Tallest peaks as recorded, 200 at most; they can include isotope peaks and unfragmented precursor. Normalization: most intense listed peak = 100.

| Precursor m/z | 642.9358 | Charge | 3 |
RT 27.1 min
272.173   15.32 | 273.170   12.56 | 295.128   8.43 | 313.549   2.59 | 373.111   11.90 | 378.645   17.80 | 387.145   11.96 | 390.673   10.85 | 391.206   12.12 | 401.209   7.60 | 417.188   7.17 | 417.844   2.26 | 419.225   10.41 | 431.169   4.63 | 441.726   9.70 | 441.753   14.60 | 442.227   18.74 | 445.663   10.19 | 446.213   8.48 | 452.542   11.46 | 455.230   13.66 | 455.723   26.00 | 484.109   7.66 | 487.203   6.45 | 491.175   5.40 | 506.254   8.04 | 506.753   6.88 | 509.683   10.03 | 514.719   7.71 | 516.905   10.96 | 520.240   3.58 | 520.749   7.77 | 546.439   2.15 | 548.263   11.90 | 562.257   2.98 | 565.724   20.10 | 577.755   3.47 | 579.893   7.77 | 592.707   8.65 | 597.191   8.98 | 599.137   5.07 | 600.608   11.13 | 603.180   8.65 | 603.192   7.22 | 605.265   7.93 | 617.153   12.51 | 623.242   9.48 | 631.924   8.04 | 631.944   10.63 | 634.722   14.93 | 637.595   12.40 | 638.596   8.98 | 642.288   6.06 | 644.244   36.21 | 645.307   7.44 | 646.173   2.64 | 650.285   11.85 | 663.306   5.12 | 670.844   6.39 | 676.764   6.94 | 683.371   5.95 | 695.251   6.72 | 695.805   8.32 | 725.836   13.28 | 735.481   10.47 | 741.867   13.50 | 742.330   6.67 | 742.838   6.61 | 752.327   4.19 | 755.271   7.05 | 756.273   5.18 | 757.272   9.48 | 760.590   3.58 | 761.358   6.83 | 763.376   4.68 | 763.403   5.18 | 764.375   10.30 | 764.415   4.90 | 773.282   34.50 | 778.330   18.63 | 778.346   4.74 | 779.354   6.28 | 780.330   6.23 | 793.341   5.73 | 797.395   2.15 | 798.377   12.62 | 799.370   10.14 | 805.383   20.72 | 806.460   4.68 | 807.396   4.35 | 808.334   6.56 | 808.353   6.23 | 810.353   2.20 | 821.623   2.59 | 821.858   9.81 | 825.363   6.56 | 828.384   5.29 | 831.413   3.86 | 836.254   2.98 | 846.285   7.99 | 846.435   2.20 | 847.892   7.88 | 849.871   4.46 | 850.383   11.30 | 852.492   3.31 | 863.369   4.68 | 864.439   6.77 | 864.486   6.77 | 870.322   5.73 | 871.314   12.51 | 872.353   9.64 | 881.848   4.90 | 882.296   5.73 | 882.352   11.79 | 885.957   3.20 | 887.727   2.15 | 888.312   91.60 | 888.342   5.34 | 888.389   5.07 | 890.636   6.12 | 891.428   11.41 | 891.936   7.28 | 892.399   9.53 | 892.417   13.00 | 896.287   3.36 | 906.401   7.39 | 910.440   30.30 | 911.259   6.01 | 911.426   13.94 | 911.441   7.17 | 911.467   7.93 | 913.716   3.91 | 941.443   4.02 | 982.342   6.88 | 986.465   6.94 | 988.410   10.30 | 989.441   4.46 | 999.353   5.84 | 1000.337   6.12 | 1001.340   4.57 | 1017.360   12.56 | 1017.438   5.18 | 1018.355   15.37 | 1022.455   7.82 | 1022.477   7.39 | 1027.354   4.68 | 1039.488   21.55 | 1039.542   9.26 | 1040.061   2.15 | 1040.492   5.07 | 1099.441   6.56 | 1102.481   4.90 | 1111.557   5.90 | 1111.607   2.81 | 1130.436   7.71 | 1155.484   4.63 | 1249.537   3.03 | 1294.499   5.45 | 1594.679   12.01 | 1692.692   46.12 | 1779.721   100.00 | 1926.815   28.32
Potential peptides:
1. FSYRENLEDEY[+79.9663]EPR	confident
Formula: C81H116N21O32P
Calculated monoisotopic mass: 1925.7833 Da
Cleavages seen: 8 of 13
Measured neutral mass: 1925.786 Da
Residues whose order the peaks leave open: Y3-N6, E10-Y11, P13-R14
Annotated peaks: y2+ (272.173) | y3+ (401.209) | y5+ (773.282) | y5++ (387.145) | y6+ (888.312) | y7+ (1017.360) | y8+ (1130.436) | y8++ (565.724) | y12+ (1692.692) | y13+ (1779.721) | b7+ (910.440) | b7++ (455.723) | b8+ (1039.488) | b8++ (520.240) | b9++ (577.755) | y5-H2O+ (755.271) | y7-H2O+ (999.353) | y7-NH3+ (1000.337) | y13-NH3++ (881.848) | b6-H2O+ (779.354) | b6-NH3+ (780.330) | b6-NH3++ (390.673) | b7-H2O+ (892.417) | b8-NH3+ (1022.455) | int LEDE (487.203) | y5-H2O+ isotope (756.273) | b7+ isotope (911.441) | y7-NH3+ isotope (1001.340) | y7+ isotope (1018.355) | b8+ isotope (1040.492)

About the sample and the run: organism=Homo sapiens. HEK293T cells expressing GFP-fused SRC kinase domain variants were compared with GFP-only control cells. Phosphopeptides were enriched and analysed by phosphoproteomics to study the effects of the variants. Recorded for this sample: strain: HEK293T; material: cell lysate; extract: TiO2 phosphopeptide enrichment. enzyme=trypsin.